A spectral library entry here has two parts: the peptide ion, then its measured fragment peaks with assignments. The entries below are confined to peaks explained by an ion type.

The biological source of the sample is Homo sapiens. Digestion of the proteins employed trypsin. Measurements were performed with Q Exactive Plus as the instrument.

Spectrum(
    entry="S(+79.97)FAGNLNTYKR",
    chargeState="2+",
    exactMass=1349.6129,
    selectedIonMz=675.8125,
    data=[(120.08, 6.39, "F immonium"), (175.12, 25.60, "y1"), (217.10, 6.67, "b2-H3PO4"), (288.13, 71.12, "b3-H3PO4"), (345.16, 5.17, "b4-H3PO4"), (459.20, 5.13, "b5-H3PO4"), (483.26, 8.12, "y8++"), (518.78, 25.86, "y9++"), (567.33, 7.52, "y4"), (626.82, 80.13, "prec-H3PO4++"), (681.37, 30.05, "y5"), (794.45, 19.34, "y6"), (965.51, 100.00, "y8")]
)
Estimated probability: 99%

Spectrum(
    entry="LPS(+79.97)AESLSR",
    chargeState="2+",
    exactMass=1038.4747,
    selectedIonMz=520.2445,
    data=[(175.12, 11.34, "y1"), (183.15, 13.17, "a2"), (211.14, 15.41, "b2"), (245.12, 1.94, "y2-NH3"), (262.15, 9.14, "y2"), (265.06, 4.64, "PS(+79.97) internal"), (280.16, 4.15, "b3-H3PO4"), (366.19, 11.66, "y7-H3PO4++"), (375.23, 7.40, "y3"), (414.71, 44.69, "y8-H3PO4++"), (462.27, 40.09, "y4"), (463.70, 100.00, "y8++"), (591.31, 24.86, "y5"), (662.35, 32.46, "y6"), (731.37, 96.43, "y7-H3PO4"), (828.42, 33.21, "y8-H3PO4"), (829.34, 11.61, "y7")]
)
Estimated probability: 99%

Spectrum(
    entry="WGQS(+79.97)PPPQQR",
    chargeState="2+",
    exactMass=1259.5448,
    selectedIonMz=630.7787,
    data=[(159.09, 40.54, "W immonium"), (175.12, 8.28, "y1"), (361.70, 10.41, "y6++"), (396.21, 9.77, "y7-H3PO4++"), (441.18, 8.62, "b4-H3PO4"), (528.29, 31.16, "y4"), (625.34, 51.61, "y5"), (722.39, 100.00, "y6")]
)
Estimated probability: 99%

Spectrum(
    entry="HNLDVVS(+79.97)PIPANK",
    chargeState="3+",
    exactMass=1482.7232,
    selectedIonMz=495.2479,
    data=[(129.10, 20.46, "y1-H2O"), (130.08, 4.74, "y1-NH3"), (141.10, 4.03, "PA-CO internal"), (169.10, 14.48, "PA internal"), (228.13, 3.70, "NL internal"), (252.11, 15.98, "b2"), (261.15, 19.76, "y2"), (283.14, 12.97, "PAN internal"), (332.19, 5.04, "y3"), (404.24, 7.87, "y8-H3PO4++"), (411.23, 4.04, "y4-H2O"), (422.72, 47.44, "b8-H3PO4++"), (429.25, 100.00, "y4"), (480.22, 45.51, "b4"), (551.29, 8.75, "a5"), (579.28, 37.29, "b5")]
)
Estimated probability: 99%